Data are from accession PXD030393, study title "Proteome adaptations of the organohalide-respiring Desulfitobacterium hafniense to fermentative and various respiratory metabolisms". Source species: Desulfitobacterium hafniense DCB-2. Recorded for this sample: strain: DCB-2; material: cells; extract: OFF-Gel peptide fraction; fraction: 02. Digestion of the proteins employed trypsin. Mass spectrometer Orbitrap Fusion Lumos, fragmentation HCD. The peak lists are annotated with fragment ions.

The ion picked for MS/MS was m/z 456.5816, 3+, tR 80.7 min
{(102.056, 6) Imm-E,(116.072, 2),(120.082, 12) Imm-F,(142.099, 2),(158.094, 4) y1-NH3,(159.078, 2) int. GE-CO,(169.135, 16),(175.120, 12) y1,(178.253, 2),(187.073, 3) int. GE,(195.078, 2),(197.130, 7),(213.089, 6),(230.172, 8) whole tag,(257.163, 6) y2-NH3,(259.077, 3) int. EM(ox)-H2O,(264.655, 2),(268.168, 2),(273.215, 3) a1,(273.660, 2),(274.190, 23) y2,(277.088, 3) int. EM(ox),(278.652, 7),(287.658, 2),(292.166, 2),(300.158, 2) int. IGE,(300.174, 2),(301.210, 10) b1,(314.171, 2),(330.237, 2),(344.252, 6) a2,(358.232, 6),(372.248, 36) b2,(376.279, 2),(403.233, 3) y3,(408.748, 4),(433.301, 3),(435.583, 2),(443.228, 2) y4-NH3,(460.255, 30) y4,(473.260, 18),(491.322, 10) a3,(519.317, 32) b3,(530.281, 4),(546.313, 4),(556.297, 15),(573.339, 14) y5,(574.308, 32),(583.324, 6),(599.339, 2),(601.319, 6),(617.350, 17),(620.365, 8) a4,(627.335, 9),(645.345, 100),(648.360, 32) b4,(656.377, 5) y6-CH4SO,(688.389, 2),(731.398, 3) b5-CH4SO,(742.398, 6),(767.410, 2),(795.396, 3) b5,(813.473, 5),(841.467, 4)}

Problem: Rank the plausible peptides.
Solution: (tmt)-AAFEM(ox)IGEVR
How sure: 99%

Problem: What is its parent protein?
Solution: Putative K(+)-stimulated pyrophosphate-energized sodium pump (hppA, B8FXV7), residues 521 to 530.

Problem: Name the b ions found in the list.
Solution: b1, b2, b3, b4 and b5.